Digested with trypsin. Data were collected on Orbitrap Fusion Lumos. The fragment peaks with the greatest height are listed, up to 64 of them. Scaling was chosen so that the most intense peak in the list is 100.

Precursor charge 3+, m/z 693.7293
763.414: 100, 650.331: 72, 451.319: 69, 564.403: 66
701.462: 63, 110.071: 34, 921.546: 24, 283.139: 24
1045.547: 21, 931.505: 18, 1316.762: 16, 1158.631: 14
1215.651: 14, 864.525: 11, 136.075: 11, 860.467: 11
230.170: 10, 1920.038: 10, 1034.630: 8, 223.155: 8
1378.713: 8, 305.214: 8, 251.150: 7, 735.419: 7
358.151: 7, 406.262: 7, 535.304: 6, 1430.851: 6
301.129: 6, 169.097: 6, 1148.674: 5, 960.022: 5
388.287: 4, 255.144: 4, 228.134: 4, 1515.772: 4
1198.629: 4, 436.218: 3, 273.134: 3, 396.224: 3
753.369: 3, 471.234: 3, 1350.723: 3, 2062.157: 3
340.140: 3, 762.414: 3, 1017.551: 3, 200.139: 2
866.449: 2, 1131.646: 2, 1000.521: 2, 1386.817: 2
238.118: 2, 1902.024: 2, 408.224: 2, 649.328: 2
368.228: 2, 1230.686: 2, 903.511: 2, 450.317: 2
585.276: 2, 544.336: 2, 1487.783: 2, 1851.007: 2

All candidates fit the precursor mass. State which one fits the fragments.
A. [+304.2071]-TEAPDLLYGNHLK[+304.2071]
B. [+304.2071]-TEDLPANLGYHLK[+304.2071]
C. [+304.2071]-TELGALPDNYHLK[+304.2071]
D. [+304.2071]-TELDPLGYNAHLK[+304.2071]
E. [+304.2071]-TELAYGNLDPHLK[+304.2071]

B
Matched b and y fragment ions: 9 for A, 19 for B, 9 for C, 10 for D and 7 for E.

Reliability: very strong
Matched peaks: H immonium 110.071 | Y immonium 136.075 | internal PA 169.097 | internal NL-CO 200.139 | internal HL-CO 223.155 | internal NL 228.134 | internal HL 251.150 | internal YH-CO 273.134 | internal PAN 283.139 | internal YH 301.129 | cleaved tag 305.214 | internal GYH 358.151 | internal LPAN 396.224 | b1 406.262 | y1 451.319 | internal LGYH 471.234 | b2 535.304 | y2 564.403 | b3 650.331 | y3 701.462 | a4 735.419 | b4 763.414 | b5 860.467 | y4 864.525 | a6 903.511 | y5 921.546 | b6 931.505 | a7 1017.551 | y6 1034.630 | b7 1045.547 | y7-NH3 1131.646 | y7 1148.674 | b8 1158.631 | b9-NH3 1198.629 | b9 1215.651 | y9 1316.762 | a10 1350.723 | b10 1378.713 | a11 1487.783 | b11 1515.772